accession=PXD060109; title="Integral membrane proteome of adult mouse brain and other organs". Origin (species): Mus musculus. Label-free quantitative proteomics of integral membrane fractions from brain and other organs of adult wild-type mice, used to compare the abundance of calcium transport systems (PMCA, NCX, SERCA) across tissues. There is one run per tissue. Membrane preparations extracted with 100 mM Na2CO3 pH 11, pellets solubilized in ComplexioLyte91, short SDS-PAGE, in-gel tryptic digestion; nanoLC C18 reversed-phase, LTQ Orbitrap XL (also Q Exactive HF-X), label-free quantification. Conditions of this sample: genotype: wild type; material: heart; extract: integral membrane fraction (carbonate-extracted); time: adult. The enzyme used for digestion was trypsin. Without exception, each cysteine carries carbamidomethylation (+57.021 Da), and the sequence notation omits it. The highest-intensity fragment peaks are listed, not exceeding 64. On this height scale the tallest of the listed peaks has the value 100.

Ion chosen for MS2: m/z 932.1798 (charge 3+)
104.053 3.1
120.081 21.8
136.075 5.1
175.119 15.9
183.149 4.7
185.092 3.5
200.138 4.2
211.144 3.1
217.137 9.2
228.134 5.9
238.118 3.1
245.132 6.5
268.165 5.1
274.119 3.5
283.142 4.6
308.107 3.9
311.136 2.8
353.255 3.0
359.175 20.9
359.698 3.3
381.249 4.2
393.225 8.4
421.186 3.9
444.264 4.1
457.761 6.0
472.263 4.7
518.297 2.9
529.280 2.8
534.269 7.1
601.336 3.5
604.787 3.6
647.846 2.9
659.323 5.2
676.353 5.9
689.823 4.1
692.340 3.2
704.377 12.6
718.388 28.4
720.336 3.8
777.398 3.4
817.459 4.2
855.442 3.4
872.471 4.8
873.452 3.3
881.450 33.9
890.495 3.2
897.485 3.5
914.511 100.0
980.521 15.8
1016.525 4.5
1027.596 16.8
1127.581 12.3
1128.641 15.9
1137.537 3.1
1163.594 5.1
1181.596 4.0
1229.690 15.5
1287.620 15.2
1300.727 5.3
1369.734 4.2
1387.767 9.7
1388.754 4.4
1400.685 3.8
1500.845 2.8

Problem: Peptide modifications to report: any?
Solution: No reportable modification.

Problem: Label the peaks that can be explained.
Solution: y1 +R 175.119, y3 +MD 421.186, y4 +L 534.269, y6 +GI 704.377, y7 +L 817.459, y8 +P 914.511, y8²⁺ 457.761, y9 +L 1027.596, y10 +T 1128.641, y11 +T 1229.690, y12 +A 1300.727, y13 +S 1387.767, y14 +L 1500.845, b2 +ML 245.132, b3 +N 359.175, b4 +L 472.263, b5 +G 529.280, b6 +F 676.353, b7 +T 777.398, b11 1181.596, y8-NH3 897.485, b6-NH3 659.323, b8-H2O 872.471, b8-NH3 873.452, b10-H2O 1016.525, b11-H2O 1163.594, a2 217.137, a4 444.264, int. LP-CO 183.149, int. LN-CO 200.138, int. LP 211.144, int. LN 228.134, int. PLG 268.165, int. LPLG 381.249, imm. M 104.053, imm. F 120.081

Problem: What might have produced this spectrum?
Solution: MLNLGFTIGSFLLSATTLPLGILMDR (prob. 99%)
Apparently also in the isolation window: YFAGNLASGGAAGATSLCFVYPLDFAR, charge 3, m/z 932.79; its peaks: y3 393.225, y6 718.388, y7 881.450, y8 980.521, y9 1127.581, b13 1137.537, y10 1287.620